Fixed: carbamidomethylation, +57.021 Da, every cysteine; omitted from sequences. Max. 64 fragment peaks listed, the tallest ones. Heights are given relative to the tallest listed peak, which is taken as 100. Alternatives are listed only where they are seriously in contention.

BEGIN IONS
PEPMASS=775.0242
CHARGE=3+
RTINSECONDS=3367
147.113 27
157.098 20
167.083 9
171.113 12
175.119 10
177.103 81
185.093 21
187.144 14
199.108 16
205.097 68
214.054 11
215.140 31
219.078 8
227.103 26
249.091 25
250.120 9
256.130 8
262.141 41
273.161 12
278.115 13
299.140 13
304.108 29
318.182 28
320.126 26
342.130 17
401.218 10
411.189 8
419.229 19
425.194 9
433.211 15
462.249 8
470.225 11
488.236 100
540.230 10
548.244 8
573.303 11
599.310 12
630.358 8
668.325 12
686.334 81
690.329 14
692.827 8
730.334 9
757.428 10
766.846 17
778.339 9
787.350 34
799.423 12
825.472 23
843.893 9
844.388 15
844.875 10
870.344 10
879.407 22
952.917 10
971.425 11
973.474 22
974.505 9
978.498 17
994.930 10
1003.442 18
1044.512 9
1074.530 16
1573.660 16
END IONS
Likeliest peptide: GFITM[Oxidation]ALN[Deamidated]SCHTSSLPTPEDK
Assignment confidence: probable
Bond coverage: 13 of 20 | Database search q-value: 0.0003 | Order taken from the database: G1-F2, N8-H11, P16-T17, P18-E19
Fragment ions:
147.11,y1
262.14,y2
488.24,y4
686.33,y6
799.42,y7
973.47,y9
1074.53,y10
1573.66,y14
787.35,y14(2+)
843.89,y15(2+)
879.41,y16(2+)
952.92,y17(2+)
1003.44,y18(2+)
205.10,b2
318.18,b3
419.23,b4
470.23,y4-H2O
668.33,y6-H2O
778.34,y14-H2O(2+)
994.93,y18-NH3(2+)
401.22,b4-H2O
548.24,b5-H2O
573.30,b6-CH4SO
177.10,a2
171.11,internal PT-CO
187.14,internal IT-CO
199.11,internal PT
215.14,internal IT
219.08,internal M[Oxidation]A
227.10,internal PE
249.09,internal TM[Oxidation]
320.13,internal TM[Oxidation]A
342.13,internal PED
433.21,internal ITM[Oxidation]A
540.23,internal PTPED
844.39,y15(2+) 13C

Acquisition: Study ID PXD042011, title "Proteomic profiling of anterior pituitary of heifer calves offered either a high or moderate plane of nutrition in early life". Species sampled: Bos taurus. Sample conditions: material: anterior pituitary; treatment: high plane of nutrition; time: 21 weeks of age. Proteins were digested with trypsin. Fragment spectra were generated by HCD and measured on Q Exactive HF.